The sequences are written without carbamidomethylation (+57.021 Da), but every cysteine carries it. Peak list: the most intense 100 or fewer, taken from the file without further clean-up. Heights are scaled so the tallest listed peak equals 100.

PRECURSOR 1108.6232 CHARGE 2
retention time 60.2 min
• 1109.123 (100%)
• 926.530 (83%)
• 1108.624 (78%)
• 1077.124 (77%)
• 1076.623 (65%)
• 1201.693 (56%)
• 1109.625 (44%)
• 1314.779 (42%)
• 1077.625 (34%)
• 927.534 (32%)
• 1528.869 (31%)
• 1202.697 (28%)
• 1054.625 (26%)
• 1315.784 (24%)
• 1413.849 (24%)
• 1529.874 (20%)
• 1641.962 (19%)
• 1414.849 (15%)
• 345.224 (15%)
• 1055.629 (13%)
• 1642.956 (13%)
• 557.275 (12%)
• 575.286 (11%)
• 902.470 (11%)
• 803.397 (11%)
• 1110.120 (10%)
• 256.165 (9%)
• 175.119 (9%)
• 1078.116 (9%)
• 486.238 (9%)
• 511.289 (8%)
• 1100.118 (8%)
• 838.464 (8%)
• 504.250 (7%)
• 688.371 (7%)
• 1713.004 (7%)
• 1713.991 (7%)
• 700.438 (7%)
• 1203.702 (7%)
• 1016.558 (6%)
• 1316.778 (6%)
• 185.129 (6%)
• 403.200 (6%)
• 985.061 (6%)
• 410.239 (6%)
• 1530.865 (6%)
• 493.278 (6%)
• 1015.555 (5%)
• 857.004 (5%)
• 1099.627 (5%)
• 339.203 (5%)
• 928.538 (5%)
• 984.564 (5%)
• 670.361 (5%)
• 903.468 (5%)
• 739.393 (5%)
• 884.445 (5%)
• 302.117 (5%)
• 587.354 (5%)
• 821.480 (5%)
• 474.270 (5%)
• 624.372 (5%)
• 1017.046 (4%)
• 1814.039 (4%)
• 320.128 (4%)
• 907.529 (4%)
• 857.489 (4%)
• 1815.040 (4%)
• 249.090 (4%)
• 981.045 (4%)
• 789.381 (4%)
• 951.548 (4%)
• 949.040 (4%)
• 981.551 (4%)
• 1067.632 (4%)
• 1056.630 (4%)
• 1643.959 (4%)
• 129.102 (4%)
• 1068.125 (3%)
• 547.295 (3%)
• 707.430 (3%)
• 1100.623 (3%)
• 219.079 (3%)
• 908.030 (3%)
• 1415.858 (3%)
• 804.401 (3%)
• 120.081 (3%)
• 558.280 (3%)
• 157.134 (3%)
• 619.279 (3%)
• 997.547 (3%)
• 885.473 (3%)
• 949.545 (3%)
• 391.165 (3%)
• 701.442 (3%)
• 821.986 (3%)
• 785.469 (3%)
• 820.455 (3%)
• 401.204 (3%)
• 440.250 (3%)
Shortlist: {"ALAM[Oxidation]TALDVIFKPELLEGIR": 0.99}
Modified residues: oxidation on M4; Molecular formula: C101H170N24O29S; Calculated monoisotopic mass: 2215.2286 Da; Matched intensity: 95%; Order not shown by the fragments: A1-L2, P13-E14, G18-I19
Ions assigned: 120.081 (immonium F), 157.134 (a2+), 175.119 (y1+), 185.129 (b2+), 219.079 (int. AM[Oxidation]), 249.090 (int. M[Oxidation]T), 256.165 (b3+), 302.117 (int. AM[Oxidation]T-H2O), 320.128 (int. AM[Oxidation]T), 339.203 (b4-CH4SO+), 345.224 (y3+), 391.165 (int. AM[Oxidation]TA), 401.204 (int. TALD), 403.200 (b4+), 440.250 (b5-CH4SO+), 474.270 (y4+), 486.238 (b5-H2O+), 504.250 (b5+), 511.289 (b6-CH4SO+), 547.295 (a6+), 557.275 (b6-H2O+), 558.280 (b6-H2O+ isotope), 575.286 (b6+), 587.354 (y5+), 624.372 (b7-CH4SO+), 670.361 (b7-H2O+), 688.371 (b7+), 700.438 (y6+), 701.442 (y6+ isotope), 707.430 (y12++), 803.397 (b8+), 804.401 (b8+ isotope), 821.480 (y14++), 821.986 (y14++ isotope), 838.464 (b9-CH4SO+), 857.004 (y15++), 884.445 (b9-H2O+), 902.470 (b9+), 903.468 (b9+ isotope), 907.529 (y16++), 908.030 (y16++ isotope), 926.530 (y8+), 927.534 (y8+ isotope), 928.538 (y8+ 2nd isotope), 949.040 (y17-CH4SO++), 949.545 (y17-CH4SO++ isotope), 951.548 (b10-CH4SO+), 981.045 (y17++), 981.551 (y17++ isotope), 984.564 (y18-CH4SO++), 985.061 (y18-CH4SO++ isotope), 997.547 (b10-H2O+), 1015.555 (b10+), 1016.558 (y18++), 1054.625 (y9+), 1055.629 (y9+ isotope), 1056.630 (y9+ 2nd isotope), 1076.623 (p-CH4SO++), 1077.124 (p-CH4SO++ isotope), 1077.625 (p-CH4SO++ 2nd isotope), 1099.627 (p-H2O++), 1100.118 (p-NH3++), 1100.623 (p-NH3++ isotope), 1108.624 (p++), 1109.123 (p++ isotope), 1109.625 (p++ 2nd isotope), 1110.120 (p++ 3rd isotope), 1201.693 (y10+), 1202.697 (y10+ isotope), 1203.702 (y10+ 2nd isotope), 1314.779 (y11+), 1315.784 (y11+ isotope), 1316.778 (y11+ 2nd isotope), 1413.849 (y12+), 1414.849 (y12+ isotope), 1415.858 (y12+ 2nd isotope), 1528.869 (y13+), 1529.874 (y13+ isotope), 1530.865 (y13+ 2nd isotope), 1641.962 (y14+), 1642.956 (y14+ isotope), 1643.959 (y14+ 2nd isotope), 1713.004 (y15+), 1814.039 (y16+), 1815.040 (y16+ isotope)

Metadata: The specimen is from Homo sapiens. Proteins were proteolysed with trypsin. Fragmentation | HCD.